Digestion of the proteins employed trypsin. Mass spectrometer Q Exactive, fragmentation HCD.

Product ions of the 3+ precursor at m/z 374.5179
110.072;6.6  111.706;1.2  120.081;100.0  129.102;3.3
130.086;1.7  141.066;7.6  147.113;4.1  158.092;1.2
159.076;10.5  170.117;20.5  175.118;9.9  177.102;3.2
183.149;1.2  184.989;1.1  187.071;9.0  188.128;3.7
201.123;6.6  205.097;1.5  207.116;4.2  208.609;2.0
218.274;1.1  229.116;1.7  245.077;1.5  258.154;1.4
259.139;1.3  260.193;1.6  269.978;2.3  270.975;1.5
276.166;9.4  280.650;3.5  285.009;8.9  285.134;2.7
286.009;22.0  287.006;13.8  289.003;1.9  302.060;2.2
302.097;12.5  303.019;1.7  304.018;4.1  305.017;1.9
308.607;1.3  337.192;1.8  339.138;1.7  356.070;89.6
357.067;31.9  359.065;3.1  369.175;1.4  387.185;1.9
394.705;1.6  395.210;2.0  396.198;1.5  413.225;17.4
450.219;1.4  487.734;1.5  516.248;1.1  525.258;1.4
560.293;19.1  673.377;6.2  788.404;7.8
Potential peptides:
#1 FGEDLFHTR (prob. 99%)
Formula: C51H72N14O15 | Calculated monoisotopic mass: 1120.5302 Da | Mass error: +1.5 ppm | Measured neutral mass: 1120.532 Da
Annotation: 110.072 -> immonium H, 120.081 -> immonium F, 158.092 -> y1-NH3, 159.076 -> GE-CO internal, 175.118 -> y1, 177.102 -> a2, 187.071 -> GE internal, 201.123 -> DL-CO internal, 205.097 -> b2, 207.116 -> y3^2, 229.116 -> DL internal, 245.077 -> ED internal, 258.154 -> y2-H2O, 259.139 -> y2-NH3, 276.166 -> y2, 280.650 -> y4^2, 285.134 -> FH internal, 302.097 -> GED internal, 337.192 -> y5^2, 394.705 -> y6^2, 395.210 -> y3-H2O, 396.198 -> y3-NH3, 413.225 -> y3, 450.219 -> y7-H2O^2, 487.734 -> y8^2, 560.293 -> y4, 673.377 -> y5, 788.404 -> y6